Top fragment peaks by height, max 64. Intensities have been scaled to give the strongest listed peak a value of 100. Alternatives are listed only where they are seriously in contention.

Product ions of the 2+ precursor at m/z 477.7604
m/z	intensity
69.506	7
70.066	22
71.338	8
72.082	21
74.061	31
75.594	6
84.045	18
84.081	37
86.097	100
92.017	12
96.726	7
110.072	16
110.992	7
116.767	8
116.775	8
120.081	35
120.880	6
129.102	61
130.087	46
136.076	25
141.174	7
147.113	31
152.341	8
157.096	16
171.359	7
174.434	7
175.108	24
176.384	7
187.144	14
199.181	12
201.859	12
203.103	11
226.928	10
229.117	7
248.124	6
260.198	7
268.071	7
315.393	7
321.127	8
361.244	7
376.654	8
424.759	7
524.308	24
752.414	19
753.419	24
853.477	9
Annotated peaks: [(147.11, "y1 +K"), (260.20, "y2 +L"), (361.24, "y3 +T"), (524.31, "y4 +Y"), (752.41, "y6 +DI"), (853.48, "y7 +T"), (203.10, "b2 +TT"), (129.10, "y1-H2O"), (130.09, "y1-NH3"), (74.06, "a1"), (175.11, "a2"), (229.12, "internal DI"), (84.08, "imm K-NH3"), (86.10, "imm L/I"), (136.08, "imm Y")]
Peptide call: TTDIYTLK - very high
Modified residues: none | Molecular formula: C43H71N9O15 | Calculated mass: 953.5070 Da | Precursor error: -0.7 ppm | Explained intensity: 56% | Bonds covered: 6 of 7 | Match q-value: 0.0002 | Source protein: alpha-L-rhamnosidase (BKM63_19730, A0A1J7CF70) | Location: 411-418 | Protein's organism: Flavobacterium johnsoniae | Residues whose order the peaks leave open: D3-I4

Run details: Source species: Flavobacterium johnsoniae. Protein digestion was performed with trypsin. Which instrument? Q Exactive Plus. The software merged each recognised isotope cluster into one peak at charge 1.